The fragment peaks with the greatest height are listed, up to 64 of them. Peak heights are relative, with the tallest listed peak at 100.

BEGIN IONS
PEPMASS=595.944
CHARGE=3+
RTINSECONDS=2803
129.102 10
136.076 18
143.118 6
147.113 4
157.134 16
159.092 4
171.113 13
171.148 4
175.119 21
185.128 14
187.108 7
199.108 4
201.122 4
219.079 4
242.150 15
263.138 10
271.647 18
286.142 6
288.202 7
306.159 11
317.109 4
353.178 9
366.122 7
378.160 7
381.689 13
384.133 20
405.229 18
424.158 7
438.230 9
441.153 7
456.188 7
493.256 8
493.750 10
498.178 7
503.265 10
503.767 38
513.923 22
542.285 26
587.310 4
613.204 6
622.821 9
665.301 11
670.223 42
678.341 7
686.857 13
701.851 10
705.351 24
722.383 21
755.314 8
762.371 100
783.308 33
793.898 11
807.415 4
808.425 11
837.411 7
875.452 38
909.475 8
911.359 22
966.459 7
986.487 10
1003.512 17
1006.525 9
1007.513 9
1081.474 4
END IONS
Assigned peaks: 175.119 (y1 +R) | 306.159 (y2 +M) | 405.229 (y3 +V) | 542.285 (y4 +H) | 271.647 (y4^2) | 705.351 (y5 +Y) | 353.178 (y5^2) | 762.371 (y6 +G) | 381.689 (y6^2) | 875.452 (y7 +I) | 438.230 (y7^2) | 1003.512 (y8 +Q) | 587.310 (y10^2 +GI) | 701.851 (y13^2 +GGN(+0.98)) | 513.923 (y14^3 +H) | 384.133 (b3 +DMH) | 441.153 (b4 +G) | 498.178 (b5 +G) | 613.204 (b6 +N(+0.98)) | 670.223 (b7 +G) | 783.308 (b8 +I) | 911.359 (b9 +Q) | 456.188 (b9^2) | 1081.474 (b11 +IG) | 986.487 (y8-17) | 493.750 (y8-17^2) | 366.122 (b3-18) | 219.079 (a2) | 755.314 (a8) | 143.118 (int. GI-28) | 171.113 (int. GI) | 242.150 (int. IQ) | 286.142 (int. N(+0.98)GI) | 136.076 (immonium Y)
Interpretation: DMHGGN(+0.98)GIQIGYHVMR, 98%
Theoretical neutral mass: 1784.8087 Da
Source protein: glutaryl-CoA dehydrogenase (ETF) (Pden_4412, A1BAD2)
Organism: Paracoccus denitrificans
Precursor neutral mass: 1784.810 Da
Order not shown by the fragments: D1-M2

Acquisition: Source organism: Paracoccus denitrificans SD1. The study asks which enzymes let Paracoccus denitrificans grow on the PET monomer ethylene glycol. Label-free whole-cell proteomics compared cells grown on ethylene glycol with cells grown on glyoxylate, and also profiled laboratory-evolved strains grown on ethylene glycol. Conditions of this sample: material: cells. Peptides were generated by digestion with trypsin. Setup: Orbitrap Exploris 480, HCD.